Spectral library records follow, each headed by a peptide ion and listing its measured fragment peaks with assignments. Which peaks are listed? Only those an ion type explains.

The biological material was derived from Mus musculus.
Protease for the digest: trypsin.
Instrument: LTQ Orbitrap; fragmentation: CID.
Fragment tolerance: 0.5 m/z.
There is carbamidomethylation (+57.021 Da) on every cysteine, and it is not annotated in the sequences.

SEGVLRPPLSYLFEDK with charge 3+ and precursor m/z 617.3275
m/z 217.2 intensidad 5 b2
m/z 475.4 intensidad 4 b9++
m/z 642.3 intensidad 3 b6
m/z 683.2 intensidad 10 y11++
m/z 739.8 intensidad 53 y12++
m/z 817.8 intensidad 100 y14++
Match confidence: 99%

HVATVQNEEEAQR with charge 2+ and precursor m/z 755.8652
m/z 440.4 intensidad 13 b8++
m/z 490.4 intensidad 16 b5-H2O
m/z 569.6 intensidad 16 b10++
m/z 733.3 intensidad 23 b7-NH3
m/z 747.1 intensidad 100 precursor-H2O++
m/z 985.5 intensidad 16 y8-H2O
m/z 1003.6 intensidad 33 y8
m/z 1008.6 intensidad 12 b9
m/z 1203.7 intensidad 26 y10
m/z 1274.7 intensidad 69 y11
m/z 1275.7 intensidad 20 y11 iso1
m/z 1373.7 intensidad 19 y12
Match confidence: 99%

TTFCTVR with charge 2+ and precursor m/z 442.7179
m/z 157.1 intensidad 3 y1-H2O
m/z 203.1 intensidad 17 b2
m/z 341.8 intensidad 29 y5++
m/z 375.3 intensidad 5 y3
m/z 433.7 intensidad 100 precursor-H2O++
m/z 510.1 intensidad 3 b4
m/z 535.2 intensidad 16 y4
m/z 536.1 intensidad 2 y4 iso1
m/z 682.4 intensidad 76 y5
m/z 683.4 intensidad 8 y5 iso1
Match confidence: 99%